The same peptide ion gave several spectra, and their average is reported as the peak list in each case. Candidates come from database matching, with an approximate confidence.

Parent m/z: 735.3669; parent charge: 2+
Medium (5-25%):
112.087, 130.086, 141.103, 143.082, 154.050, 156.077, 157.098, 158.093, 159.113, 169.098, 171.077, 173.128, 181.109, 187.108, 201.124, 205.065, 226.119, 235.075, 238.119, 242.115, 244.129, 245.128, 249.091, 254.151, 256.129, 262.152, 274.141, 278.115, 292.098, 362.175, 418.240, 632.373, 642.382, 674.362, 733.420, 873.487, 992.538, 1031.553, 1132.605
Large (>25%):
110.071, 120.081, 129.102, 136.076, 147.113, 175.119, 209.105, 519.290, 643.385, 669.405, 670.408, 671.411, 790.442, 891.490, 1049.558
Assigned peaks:
mz,ion
175.119,y1
262.152,y2
418.240,y4
519.290,y5
632.373,y6
733.420,y7
790.442,y8
891.490,y9
992.538,y10
1049.558,y11
187.108,b2
274.141,b3
158.093,y1-NH3
245.128,y2-NH3
873.487,y9-H2O
1031.553,y11-H2O
1132.605,y12-CH4SO
169.098,b2-H2O
256.129,b3-H2O
159.113,a2
226.119,int(GVS-H2O)
244.129,int(GVS)
292.098,int(SM[Oxidation]G)
112.087,imm(R-NH3)
Shortlist: {"VSSM[Oxidation]GTTGTITGVSR": "near certain, 99%"}
PTMs: oxidation on M4
Source protein: Cysteine synthase B (cysM, P16703)
Protein positions: 170-184
Species: Escherichia coli

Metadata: Taxon: Escherichia coli. The spectra were recorded with HCD fragmentation.